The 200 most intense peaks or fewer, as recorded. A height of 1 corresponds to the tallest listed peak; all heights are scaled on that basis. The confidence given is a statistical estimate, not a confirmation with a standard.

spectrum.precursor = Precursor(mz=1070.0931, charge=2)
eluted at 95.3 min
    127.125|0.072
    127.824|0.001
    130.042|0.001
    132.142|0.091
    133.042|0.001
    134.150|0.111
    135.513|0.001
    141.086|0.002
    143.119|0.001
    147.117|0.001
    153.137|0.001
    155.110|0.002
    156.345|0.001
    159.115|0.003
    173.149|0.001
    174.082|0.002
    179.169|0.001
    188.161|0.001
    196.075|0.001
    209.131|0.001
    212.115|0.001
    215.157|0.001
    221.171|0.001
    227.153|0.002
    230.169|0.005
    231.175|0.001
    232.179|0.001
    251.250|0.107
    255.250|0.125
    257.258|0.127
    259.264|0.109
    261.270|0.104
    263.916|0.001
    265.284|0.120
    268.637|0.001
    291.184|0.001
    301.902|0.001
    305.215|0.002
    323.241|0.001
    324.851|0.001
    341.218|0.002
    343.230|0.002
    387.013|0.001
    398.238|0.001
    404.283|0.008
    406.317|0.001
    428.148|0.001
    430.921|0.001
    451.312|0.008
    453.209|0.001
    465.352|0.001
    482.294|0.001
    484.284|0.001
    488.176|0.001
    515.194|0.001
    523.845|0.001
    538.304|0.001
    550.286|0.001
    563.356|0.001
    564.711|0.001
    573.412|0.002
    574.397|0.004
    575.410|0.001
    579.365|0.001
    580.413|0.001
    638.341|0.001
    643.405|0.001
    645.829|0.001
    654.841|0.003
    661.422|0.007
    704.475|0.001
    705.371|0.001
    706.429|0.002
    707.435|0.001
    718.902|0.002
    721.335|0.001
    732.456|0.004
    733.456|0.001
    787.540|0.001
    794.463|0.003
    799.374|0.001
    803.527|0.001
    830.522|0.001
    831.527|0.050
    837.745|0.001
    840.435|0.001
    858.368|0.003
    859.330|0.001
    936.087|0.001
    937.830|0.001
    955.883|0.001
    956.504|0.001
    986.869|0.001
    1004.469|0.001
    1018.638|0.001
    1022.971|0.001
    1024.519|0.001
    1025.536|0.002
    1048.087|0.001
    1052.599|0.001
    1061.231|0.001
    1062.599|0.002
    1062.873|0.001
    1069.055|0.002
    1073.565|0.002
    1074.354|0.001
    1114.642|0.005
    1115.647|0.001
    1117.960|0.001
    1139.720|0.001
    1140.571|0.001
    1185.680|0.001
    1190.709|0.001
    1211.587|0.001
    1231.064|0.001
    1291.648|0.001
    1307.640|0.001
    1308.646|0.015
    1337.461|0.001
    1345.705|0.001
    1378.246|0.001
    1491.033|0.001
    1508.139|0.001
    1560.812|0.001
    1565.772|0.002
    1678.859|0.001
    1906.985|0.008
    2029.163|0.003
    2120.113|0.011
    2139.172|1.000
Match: (tmtpro)-VGLSAVPADAC(cam)SGAQK(tmtpro), probability 60% / none of these, probability 40%
Measured neutral mass: 2138.172 Da
Fragment assignments:
451.312 → y1 +K(tmtpro)
794.463 → y5
1025.536 → y7 +AC(cam)
1140.571 → y8 +D
1211.587 → y9 +A
1308.646 → y10 +P
654.841 → y10++
1565.772 → y13 +SAV
1678.859 → y14 +L
404.283 → b1 +(tmtpro)-V
574.397 → b3 +GL
661.422 → b4 +S
732.456 → b5 +A
831.527 → b6 +V
1114.642 → b9 +PAD
1185.680 → b10 +A
1345.705 → b11 +C(cam)
1560.812 → b14 +SGA
1291.648 → y10-NH3
645.829 → y10-H2O++
643.405 → b4-H2O
803.527 → a6
2139.172 → p
133.042 → imm. C(cam)
305.215 → cleaved tag
127.125 → reporter
132.142 → reporter
134.150 → reporter
733.456 → b5 iso1
1115.647 → b9 iso1

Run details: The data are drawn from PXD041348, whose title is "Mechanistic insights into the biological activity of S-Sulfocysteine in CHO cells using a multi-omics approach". This sample is of Cricetulus griseus origin. Sample details: run type: fraction series; strain: CHO-K1 GS; material: cells; extract: tryptic peptides, high pH reversed-phase fraction; fraction: fraction 3. Digestion protease: trypsin. MS instrument: timsTOF Pro.